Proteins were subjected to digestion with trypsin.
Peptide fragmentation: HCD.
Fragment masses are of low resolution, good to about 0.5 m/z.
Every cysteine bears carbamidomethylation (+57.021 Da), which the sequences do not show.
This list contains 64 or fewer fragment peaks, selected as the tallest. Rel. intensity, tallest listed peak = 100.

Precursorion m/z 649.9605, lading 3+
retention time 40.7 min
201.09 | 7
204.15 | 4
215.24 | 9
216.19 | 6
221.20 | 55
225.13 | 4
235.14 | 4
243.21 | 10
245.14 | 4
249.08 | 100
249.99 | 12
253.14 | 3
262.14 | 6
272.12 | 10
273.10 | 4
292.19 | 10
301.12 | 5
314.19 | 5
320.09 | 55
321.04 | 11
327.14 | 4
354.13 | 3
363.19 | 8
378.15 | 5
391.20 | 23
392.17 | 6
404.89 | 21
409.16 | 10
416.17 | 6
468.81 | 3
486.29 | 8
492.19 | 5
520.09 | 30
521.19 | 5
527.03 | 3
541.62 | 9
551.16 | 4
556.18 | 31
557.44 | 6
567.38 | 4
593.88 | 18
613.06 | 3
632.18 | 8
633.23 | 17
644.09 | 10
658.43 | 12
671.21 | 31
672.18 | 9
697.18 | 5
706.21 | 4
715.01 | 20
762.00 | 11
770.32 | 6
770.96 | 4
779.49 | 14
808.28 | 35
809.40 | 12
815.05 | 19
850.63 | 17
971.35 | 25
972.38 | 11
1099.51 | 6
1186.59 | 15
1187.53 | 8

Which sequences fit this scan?
[Gln->pyro-Glu]-QHAAELESQYHDFFSR
Probability: 0.99

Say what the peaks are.
| m/z | ion |
|---|---|
| 262.14 | y2 |
| 409.16 | y3 |
| 556.18 | y4 |
| 671.21 | y5 |
| 808.28 | y6 |
| 404.89 | y6 2+ |
| 971.35 | y7 |
| 486.29 | y7 2+ |
| 1099.51 | y8 |
| 1186.59 | y9 |
| 593.88 | y9 2+ |
| 658.43 | y10 2+ |
| 715.01 | y11 2+ |
| 779.49 | y12 2+ |
| 815.05 | y13 2+ |
| 850.63 | y14 2+ |
| 249.08 | b2 |
| 320.09 | b3 |
| 520.09 | b5 |
| 633.23 | b6 |
| 245.14 | y2-NH3 |
| 416.17 | b8-H2O 2+ |
| 221.20 | a2 |
| 492.19 | a5 |
| 391.20 | b4 or y3-H2O |
| 541.62 | y8-NH3 2+ or y8-H2O 2+ |
| 644.09 | precursor-H2O 3+ |
| 521.19 | b5 M+1 |
| 672.18 | y5 M+1 |
| 809.40 | y6 M+1 |
| 972.38 | y7 M+1 |
| 1187.53 | y9 M+1 |

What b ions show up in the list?
b2, b3, b5 and b6.

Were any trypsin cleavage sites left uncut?
None were missed.

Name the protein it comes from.
Uncharacterized protein YisT (yisT, O07939), residues 86 to 101.

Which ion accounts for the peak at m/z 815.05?
For m/z 815.05, the assignment is y13 2+: the last 13 residues (AELESQYHDFFSR), charge 2+.